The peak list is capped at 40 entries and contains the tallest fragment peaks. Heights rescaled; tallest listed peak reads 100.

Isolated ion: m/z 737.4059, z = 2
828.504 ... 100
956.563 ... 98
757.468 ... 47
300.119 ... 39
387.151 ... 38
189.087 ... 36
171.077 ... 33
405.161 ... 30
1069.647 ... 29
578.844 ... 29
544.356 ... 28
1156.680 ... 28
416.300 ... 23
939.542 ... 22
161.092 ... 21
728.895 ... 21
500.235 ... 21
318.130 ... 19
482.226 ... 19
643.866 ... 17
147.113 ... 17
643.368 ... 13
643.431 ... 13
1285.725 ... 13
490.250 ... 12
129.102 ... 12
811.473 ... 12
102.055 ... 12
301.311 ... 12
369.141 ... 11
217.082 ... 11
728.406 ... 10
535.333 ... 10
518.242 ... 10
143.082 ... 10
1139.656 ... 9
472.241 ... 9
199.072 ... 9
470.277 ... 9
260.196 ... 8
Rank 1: STESLQANVQRLK
Assignment confidence: 99%
Mass error: +1.7 ppm
Intensity explained: 92%
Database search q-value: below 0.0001
From protein: Large ribosomal subunit protein eL13 (Rpl13, P47963)
Residues whose order the peaks leave open: S1-T2
What each peak is: [(147.11, "y1"), (260.20, "y2"), (416.30, "y3"), (544.36, "y4"), (643.43, "y5"), (757.47, "y6"), (828.50, "y7"), (956.56, "y8"), (1069.65, "y9"), (1156.68, "y10"), (578.84, "y10^2"), (1285.73, "y11"), (643.37, "y11^2"), (189.09, "b2"), (318.13, "b3"), (405.16, "b4"), (518.24, "b5"), (129.10, "y1-H2O"), (811.47, "y7-NH3"), (939.54, "y8-NH3"), (470.28, "y8-NH3^2"), (1139.66, "y10-NH3"), (171.08, "b2-H2O"), (300.12, "b3-H2O"), (387.15, "b4-H2O"), (500.24, "b5-H2O"), (161.09, "a2"), (490.25, "a5"), (728.41, "precursor-H2O^2"), (728.90, "precursor-NH3^2"), (199.07, "int(ES-H2O)"), (217.08, "int(ES)"), (102.06, "immonium E"), (643.87, "y11^2 13C")]

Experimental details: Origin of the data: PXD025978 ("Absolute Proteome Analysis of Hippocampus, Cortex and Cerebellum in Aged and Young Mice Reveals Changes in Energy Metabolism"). The specimen is from Mus musculus. Cleavage enzyme: trypsin. MS2 spectra: HCD, acquired on Q Exactive HF.